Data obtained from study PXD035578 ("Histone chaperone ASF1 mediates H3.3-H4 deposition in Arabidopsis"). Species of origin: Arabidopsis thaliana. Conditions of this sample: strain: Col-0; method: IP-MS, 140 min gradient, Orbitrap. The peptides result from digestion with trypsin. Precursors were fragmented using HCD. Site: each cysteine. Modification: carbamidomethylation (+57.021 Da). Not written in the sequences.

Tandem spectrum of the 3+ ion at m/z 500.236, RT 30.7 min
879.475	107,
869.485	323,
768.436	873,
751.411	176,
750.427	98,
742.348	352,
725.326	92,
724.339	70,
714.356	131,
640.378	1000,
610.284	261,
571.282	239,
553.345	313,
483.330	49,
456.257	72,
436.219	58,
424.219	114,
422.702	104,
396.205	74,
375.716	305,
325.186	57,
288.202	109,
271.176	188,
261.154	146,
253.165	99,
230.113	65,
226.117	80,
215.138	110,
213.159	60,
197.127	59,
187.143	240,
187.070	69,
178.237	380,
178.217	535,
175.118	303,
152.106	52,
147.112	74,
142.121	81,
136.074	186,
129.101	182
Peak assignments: 147.11 [y1] | 261.15 [y2] | 424.22 [y3] | 610.28 [y5] | 456.26 [b4] | 571.28 [b5] | 742.35 [b7] | 129.10 [y1-18] | 253.17 [b2-17] | 724.34 [b7-18] | 725.33 [b7-17] | 714.36 [a7] | 136.07 [imm Y]
Candidates, best first:
- IRADDNGFGEYNK [very strong, 99%]
Modified residues: none | Elemental formula: C64H95N19O23 | Calculated monoisotopic mass: 1497.6848 Da | Intensity explained: 26% | Backbone bonds with an ion: 7 of 12 | Measured neutral mass: 1497.686 Da | Stretches of unproven order: I1-D4, N6-G7, G9-E10